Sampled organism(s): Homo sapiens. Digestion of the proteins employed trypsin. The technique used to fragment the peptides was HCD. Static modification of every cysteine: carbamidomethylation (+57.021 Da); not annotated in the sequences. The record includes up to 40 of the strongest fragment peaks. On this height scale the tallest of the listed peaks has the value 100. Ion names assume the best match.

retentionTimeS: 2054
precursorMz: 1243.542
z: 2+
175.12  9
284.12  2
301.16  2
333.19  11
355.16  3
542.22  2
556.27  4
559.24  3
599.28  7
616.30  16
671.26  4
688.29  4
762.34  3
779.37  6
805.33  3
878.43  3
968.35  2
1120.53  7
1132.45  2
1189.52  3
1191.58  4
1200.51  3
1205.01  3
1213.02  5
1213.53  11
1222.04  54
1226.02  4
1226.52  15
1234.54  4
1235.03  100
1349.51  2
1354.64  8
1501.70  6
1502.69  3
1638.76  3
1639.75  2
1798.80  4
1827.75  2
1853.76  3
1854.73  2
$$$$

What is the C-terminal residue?
That is arginine (R).

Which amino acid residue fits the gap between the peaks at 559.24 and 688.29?
With a residue mass of 129.04, glutamate (E) matches the gap of 129.05.

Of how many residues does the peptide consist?
21 residues.

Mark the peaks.
y1 +R at 175.12; y3 +AS at 333.19; y6 +PGE at 616.30; y7 +Y at 779.37; y8 +V at 878.43; y11 +GGQ at 1120.53; y12 +A at 1191.58; y13 +Y at 1354.64; y14 +F at 1501.70; y15 +H at 1638.76; y16 +C at 1798.80; b2 +[+43.0058]-TR at 301.16; b4 +EE at 559.24; b5 +E at 688.29; b8 +CHF at 1132.45; y6-NH3 at 599.28; y7-NH3 at 762.34; b4-NH3 at 542.22; b5-NH3 at 671.26; b7-NH3 at 968.35; b10-NH3 at 1349.51; b15-NH3 at 1853.76; precursor-H2O^2 at 1234.54; precursor-NH3^2 at 1235.03; PGE internal at 284.12; PGEA internal at 355.16

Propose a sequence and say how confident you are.
* [+43.0058]-TREEECHFYAGGQVYPGEASR [almost certain]

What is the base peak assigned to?
The peak at m/z 1235.03 is precursor-NH3^2: the whole peptide after loss of ammonia.

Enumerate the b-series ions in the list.
b2, b4, b5 and b8.